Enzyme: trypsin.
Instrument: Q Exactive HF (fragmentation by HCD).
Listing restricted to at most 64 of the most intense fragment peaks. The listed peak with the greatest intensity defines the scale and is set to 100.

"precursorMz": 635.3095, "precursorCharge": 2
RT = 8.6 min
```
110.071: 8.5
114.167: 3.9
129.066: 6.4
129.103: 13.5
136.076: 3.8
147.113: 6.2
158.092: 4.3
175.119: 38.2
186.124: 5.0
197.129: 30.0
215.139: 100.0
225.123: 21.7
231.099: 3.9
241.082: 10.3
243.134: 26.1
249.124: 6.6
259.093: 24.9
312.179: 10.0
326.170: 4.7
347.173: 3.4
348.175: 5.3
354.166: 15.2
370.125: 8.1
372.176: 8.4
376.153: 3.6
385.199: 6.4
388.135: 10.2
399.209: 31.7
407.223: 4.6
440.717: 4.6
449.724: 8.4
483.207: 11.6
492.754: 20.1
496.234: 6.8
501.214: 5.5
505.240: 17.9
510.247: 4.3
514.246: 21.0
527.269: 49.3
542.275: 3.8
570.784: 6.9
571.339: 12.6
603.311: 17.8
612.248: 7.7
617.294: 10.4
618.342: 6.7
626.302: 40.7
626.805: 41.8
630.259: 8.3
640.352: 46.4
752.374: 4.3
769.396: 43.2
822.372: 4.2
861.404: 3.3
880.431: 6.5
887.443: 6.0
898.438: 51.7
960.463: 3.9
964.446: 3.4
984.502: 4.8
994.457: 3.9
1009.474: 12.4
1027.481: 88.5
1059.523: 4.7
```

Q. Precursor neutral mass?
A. 1268.604 Da. Working: subtract the proton mass 1.00728 from the m/z, then multiply by 2.

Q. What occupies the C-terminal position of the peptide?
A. Arginine, symbol R.

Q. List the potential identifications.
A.
- EIEEEIQSHR: 0.99

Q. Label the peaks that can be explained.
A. 110.071 imm H | 158.092 y1-NH3 | 175.119 y1 | 215.139 a2 | 225.123 b2-H2O | 231.099 int. EE-CO | 241.082 int. EE-H2O | 243.134 b2 | 259.093 int. EE | 312.179 y2 | 354.166 b3-H2O | 370.125 int. EEE-H2O | 372.176 b3 | 385.199 y6++ | 388.135 int. EEE | 399.209 y3 | 440.717 y7-H2O++ | 449.724 y7++ | 483.207 b4-H2O | 501.214 b4 | 505.240 y8-H2O++ | 510.247 y4-NH3 | 514.246 y8++ | 527.269 y4 | 570.784 y9++ | 612.248 b5-H2O | 626.302 p-H2O++ | 626.805 p-H2O++ 13C | 630.259 b5 | 640.352 y5 | 752.374 y6-NH3 | 769.396 y6 | 880.431 y7-H2O | 898.438 y7 | 1009.474 y8-H2O | 1027.481 y8

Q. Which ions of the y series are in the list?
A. y1, y2, y3, y4, y5, y6, y7, y8 and y9.

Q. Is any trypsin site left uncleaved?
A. It has none.

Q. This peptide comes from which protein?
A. Spectrin beta chain (F2P81_008765, A0A6A4T577), residues 849 to 858 (other genes whose proteins hold it: 2).

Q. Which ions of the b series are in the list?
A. b2, b3, b4 and b5.